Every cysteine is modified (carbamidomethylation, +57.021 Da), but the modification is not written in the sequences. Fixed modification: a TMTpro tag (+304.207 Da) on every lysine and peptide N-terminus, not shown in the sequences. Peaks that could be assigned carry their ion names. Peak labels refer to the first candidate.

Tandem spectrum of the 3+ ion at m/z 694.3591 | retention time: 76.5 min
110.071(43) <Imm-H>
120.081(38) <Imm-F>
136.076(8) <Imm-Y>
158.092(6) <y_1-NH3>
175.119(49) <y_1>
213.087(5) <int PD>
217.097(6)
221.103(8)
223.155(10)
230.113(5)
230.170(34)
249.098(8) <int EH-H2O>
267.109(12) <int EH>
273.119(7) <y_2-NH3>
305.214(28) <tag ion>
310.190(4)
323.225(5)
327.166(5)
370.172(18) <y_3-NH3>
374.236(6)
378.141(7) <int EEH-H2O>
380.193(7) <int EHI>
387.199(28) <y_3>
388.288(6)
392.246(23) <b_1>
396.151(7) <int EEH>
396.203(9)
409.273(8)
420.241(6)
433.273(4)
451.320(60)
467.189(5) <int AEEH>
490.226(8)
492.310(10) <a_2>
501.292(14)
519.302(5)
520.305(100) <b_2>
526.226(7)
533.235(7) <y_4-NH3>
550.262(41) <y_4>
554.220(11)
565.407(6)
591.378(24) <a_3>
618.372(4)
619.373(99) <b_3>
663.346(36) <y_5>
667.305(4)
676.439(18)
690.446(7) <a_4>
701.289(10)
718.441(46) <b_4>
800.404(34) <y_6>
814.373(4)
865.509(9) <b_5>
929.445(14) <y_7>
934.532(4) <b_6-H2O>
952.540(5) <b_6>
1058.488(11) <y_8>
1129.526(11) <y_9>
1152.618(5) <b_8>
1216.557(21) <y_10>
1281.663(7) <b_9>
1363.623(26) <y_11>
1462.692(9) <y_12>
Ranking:
* SQVVFSAEEHIYPDR, 99%
Modifications: only the fixed ones | Elemental formula: C87[13C]7H142N22[15N]2O29 | Theoretical neutral mass: 2080.0550 Da | Precursor mass error: +0.2 ppm | Intensity explained: 76% | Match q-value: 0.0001 | Precursor neutral mass: 2080.055 Da | Residues the ladder does not order: P13-D14

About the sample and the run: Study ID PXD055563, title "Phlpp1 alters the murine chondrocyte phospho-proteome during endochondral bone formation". The biological source of the sample is Mus musculus. Sample conditions: material: chondrocytes; extract: total protein (unenriched); fraction: 08. Digestion of the proteins employed trypsin. Instrument of acquisition: Orbitrap Fusion Lumos.